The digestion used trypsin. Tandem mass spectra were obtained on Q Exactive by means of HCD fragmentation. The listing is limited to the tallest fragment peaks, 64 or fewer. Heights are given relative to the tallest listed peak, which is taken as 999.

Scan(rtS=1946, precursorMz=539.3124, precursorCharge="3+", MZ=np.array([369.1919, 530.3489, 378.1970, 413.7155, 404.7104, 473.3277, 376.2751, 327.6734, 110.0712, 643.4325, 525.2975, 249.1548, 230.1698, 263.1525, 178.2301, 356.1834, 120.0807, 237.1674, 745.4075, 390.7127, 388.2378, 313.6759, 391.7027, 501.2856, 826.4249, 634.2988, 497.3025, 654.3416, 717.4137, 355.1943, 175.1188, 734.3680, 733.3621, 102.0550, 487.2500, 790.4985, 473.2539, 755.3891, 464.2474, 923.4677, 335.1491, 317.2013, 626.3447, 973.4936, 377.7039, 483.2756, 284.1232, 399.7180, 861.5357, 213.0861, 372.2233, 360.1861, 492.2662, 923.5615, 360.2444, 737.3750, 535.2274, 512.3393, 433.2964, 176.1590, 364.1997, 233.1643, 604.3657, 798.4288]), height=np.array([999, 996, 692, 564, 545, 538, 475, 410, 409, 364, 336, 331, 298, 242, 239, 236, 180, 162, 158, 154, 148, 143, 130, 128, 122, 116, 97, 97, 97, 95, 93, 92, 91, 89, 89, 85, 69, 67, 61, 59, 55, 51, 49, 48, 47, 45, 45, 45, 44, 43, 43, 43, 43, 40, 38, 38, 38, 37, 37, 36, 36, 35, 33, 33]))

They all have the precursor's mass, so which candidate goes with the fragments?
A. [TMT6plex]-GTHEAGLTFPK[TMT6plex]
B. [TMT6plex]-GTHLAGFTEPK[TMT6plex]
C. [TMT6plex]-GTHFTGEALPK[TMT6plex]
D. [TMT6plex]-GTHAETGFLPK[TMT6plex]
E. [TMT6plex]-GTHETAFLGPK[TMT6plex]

E. How many b and y ions match? 9 for A, 6 for B, 6 for C, 9 for D and 18 for E.

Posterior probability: 99%
Identified fragments: immonium E (102.0550), immonium H (110.0712), immonium F (120.0807), whole tag (230.1698), y2 2+ (237.1674), b3 2+ (263.1525), b4 2+ (327.6734), a2 (360.2444), b5-H2O 2+ (369.1919), y1 (376.2751), b5 2+ (378.1970), b2 (388.2378), b6-H2O 2+ (404.7104), b6 2+ (413.7155), y2 (473.3277), b7 2+ (487.2500), a3 (497.3025), y3-H2O (512.3393), b3 (525.2975), y3 (530.3489), a4 (626.3447), y4 (643.4325), b4 (654.3416), b5-H2O (737.3750), b5 (755.3891), y5 (790.4985), a6 (798.4288), b6 (826.4249), y6 (861.5357), b7 (973.4936)